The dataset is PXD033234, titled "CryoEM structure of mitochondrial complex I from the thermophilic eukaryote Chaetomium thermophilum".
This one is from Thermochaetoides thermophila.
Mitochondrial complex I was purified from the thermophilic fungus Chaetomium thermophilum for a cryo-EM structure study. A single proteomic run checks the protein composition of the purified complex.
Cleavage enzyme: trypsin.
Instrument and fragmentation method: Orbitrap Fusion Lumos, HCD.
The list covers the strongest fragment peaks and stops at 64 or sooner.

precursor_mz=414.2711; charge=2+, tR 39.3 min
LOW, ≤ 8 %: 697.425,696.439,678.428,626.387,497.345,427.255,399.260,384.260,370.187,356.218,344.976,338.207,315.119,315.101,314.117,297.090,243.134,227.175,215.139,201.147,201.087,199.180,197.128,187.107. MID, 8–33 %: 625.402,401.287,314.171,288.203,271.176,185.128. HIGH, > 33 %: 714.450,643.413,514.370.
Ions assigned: 288.203 (y2 +LR); 401.287 (y3 +L); 514.370 (y4 +L); 643.413 (y5 +E); 714.450 (y6 +A); 185.128 (b2 +LA); 314.171 (b3 +E); 427.255 (b4 +L); 271.176 (y2-NH3); 384.260 (y3-NH3); 497.345 (y4-NH3); 625.402 (y5-H2O); 626.387 (y5-NH3); 696.439 (y6-H2O); 697.425 (y6-NH3); 399.260 (a4); 199.180 (internal LL-CO); 201.087 (internal AE); 215.139 (internal EL-CO); 227.175 (internal LL); 243.134 (internal EL); 338.207 (internal ELL-H2O); 356.218 (internal ELL)
Peptide candidates:
1. LAELLLR [secure]
Molecular formula: C38H70N10O10; Explained intensity: 95%; Bond coverage: 5 of 6; Source protein: Calcium-transporting ATPase (CTHT_0054200, G0SBN4); Residues: 531-537; Taxon: Chaetomium thermophilum; Order taken from the database: L6-R7